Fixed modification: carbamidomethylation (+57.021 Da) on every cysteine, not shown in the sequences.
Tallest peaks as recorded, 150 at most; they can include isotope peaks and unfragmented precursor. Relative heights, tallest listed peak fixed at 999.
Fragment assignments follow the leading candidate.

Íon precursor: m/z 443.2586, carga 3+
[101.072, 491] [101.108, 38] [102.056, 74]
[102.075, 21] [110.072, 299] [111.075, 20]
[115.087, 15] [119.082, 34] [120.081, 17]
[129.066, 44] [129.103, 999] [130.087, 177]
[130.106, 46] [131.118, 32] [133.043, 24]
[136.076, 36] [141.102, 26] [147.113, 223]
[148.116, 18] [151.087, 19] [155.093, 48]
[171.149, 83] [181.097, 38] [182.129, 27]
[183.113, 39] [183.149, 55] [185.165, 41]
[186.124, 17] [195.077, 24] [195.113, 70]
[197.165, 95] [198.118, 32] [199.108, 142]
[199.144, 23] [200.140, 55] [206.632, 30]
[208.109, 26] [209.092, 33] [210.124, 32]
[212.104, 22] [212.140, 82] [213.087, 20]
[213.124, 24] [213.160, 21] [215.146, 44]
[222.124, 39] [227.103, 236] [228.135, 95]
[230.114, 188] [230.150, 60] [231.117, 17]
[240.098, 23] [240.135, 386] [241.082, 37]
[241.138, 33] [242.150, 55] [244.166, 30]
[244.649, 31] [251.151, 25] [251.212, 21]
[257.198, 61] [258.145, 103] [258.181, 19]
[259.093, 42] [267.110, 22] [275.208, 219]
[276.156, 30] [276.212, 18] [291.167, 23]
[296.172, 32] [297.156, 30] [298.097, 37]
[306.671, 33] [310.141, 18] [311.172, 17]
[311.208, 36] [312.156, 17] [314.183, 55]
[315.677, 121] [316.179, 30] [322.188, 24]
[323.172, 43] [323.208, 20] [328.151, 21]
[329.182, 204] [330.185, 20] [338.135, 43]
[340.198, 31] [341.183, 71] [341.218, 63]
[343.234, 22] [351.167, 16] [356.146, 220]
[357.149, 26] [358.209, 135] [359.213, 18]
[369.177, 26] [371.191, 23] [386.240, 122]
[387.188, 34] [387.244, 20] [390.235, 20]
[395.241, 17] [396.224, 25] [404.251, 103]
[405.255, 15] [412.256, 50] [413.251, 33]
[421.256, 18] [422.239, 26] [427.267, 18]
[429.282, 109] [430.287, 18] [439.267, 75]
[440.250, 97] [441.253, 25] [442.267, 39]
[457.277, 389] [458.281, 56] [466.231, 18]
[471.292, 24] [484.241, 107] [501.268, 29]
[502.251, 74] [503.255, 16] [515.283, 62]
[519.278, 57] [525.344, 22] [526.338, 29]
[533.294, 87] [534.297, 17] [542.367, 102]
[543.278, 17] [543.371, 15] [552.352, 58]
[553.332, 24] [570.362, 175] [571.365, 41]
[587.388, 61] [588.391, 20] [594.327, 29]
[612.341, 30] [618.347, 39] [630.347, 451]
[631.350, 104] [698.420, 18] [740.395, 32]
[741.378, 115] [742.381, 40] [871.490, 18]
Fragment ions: 147.11 y(1) +K, 275.21 y(2) +K, 404.25 y(3) +E, 533.29 y(4) +E, 630.35 y(5) +P, 315.68 y(5)++, 871.49 y(7) +LQ, 230.15 b(2) +KT, 358.21 b(3) +Q, 457.28 b(4) +V, 570.36 b(5) +L, 698.42 b(6) +Q, 129.10 y(1)-H2O, 130.09 y(1)-NH3, 257.20 y(2)-H2O, 258.18 y(2)-NH3, 386.24 y(3)-H2O, 515.28 y(4)-H2O, 258.15 y(4)-H2O++, 612.34 y(5)-H2O, 306.67 y(5)-H2O++, 740.40 y(6)-H2O, 741.38 y(6)-NH3, 371.19 y(6)-NH3++, 212.14 b(2)-H2O, 213.12 b(2)-NH3, 340.20 b(3)-H2O, 341.18 b(3)-NH3, 439.27 b(4)-H2O, 440.25 b(4)-NH3, 552.35 b(5)-H2O, 553.33 b(5)-NH3, 101.11 a(1), 429.28 a(4), 542.37 a(5), 311.17 TQV-H2O internal, 329.18 TQV internal, 338.14 PEE-H2O internal, 341.22 QVL internal, 356.15 PEE internal, 369.18 EEK-H2O internal, 387.19 EEK internal, 442.27 TQVL internal, 484.24 PEEK internal, 101.07 immonium Q, 102.06 immonium E, 102.08 immonium Q 13C, 130.11 y(1)-H2O 13C, 148.12 y(1) 13C, 276.21 y(2) 13C, 316.18 y(5)++ 13C, 330.19 TQV internal 13C, 357.15 PEE internal 13C, 359.21 b(3) 13C, 387.24 y(3)-H2O 13C, 405.26 y(3) 13C, 430.29 a(4) 13C, 441.25 b(4)-NH3 13C, 458.28 b(4) 13C, 534.30 y(4) 13C, 543.37 a(5) 13C, 571.37 b(5) 13C, 631.35 y(5) 13C, 742.38 y(6)-NH3 13C
Putative IDs: {"KTQVLQPEEKK": "99%"}
Modified residues: none
Formula: C58H102N16O19
Theoretical neutral mass: 1326.7507 Da
Precursor mass error: +2.4 ppm
Matched intensity: 62%
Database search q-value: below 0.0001
Organism: Mus musculus
Precursor neutral mass: 1326.754 Da
Residues the ladder does not order: K1-T2

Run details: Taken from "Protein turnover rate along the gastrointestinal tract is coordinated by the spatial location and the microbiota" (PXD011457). Source organism: Mus musculus. Recorded for this sample: fraction: SAX fraction pH 11. The digestion used trypsin. The peptide ions were fragmented by HCD.